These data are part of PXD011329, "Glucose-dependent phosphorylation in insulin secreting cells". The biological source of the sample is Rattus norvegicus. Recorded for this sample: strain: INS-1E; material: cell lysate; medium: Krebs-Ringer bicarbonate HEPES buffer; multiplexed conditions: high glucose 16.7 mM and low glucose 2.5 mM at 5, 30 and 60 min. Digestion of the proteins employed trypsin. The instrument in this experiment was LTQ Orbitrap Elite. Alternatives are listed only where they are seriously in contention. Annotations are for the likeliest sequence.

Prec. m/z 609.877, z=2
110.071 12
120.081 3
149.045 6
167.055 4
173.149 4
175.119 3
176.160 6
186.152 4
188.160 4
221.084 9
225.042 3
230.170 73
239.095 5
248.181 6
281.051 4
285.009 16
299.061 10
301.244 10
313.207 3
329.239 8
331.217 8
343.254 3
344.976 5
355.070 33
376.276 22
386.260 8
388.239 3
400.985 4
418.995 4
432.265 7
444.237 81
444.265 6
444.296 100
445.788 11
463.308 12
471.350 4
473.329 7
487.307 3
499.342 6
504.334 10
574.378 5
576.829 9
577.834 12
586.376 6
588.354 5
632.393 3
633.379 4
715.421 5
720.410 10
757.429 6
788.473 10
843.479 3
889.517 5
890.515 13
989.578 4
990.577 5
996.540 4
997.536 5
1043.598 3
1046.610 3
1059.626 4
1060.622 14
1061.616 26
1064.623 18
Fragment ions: y1 = 376.276 | y2 = 504.334 | y3 = 633.379 | y4 = 720.410 | y6 = 890.515 | b1 = 329.239 | b2 = 386.260 | b3 = 499.342 | b4 = 586.376 | b5 = 715.421 | b6 = 843.479 | y2-NH3 = 487.307 | a1 = 301.244 | a3 = 471.350 | whole tag = 230.170
Candidate sequences: {"[TMT6plex]-VGISEQK[TMT6plex]": 0.99}
Explained intensity: 26%; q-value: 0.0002; Species: Rattus norvegicus; Order taken from the database: none